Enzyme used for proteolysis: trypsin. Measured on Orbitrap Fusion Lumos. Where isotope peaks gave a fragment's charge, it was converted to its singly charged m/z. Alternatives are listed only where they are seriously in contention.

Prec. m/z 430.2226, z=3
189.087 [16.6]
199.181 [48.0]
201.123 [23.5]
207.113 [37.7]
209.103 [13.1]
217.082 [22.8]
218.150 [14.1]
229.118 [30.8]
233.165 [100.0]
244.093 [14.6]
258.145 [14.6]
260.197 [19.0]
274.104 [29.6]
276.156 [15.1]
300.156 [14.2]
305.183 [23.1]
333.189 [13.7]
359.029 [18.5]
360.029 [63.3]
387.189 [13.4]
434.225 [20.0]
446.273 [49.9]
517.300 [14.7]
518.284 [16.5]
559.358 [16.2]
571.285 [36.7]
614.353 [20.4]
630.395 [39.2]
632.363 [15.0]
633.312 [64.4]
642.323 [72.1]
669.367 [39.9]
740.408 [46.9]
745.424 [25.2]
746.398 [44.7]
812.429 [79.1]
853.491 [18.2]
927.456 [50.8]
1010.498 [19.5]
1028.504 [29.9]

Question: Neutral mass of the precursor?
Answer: M = (m/z − 1.00728) × 3 = 1287.646 Da.

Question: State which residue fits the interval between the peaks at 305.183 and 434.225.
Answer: Peak-to-peak difference 129.042; matches glutamate (E), residue mass 129.043.

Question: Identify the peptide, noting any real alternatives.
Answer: FITDGLAHESAK - 0.99

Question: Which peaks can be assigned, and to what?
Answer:
ion	m/z
a2	233.17
y8	812.43
y6	642.32
y9	927.46
y5	571.29
y10	1028.50
TDG internal	274.10
y2-NH3	201.12
y3	305.18
y4	434.23
y10-H2O	1010.50
y2	218.15
ITDG internal	387.19
y4-NH3++	209.10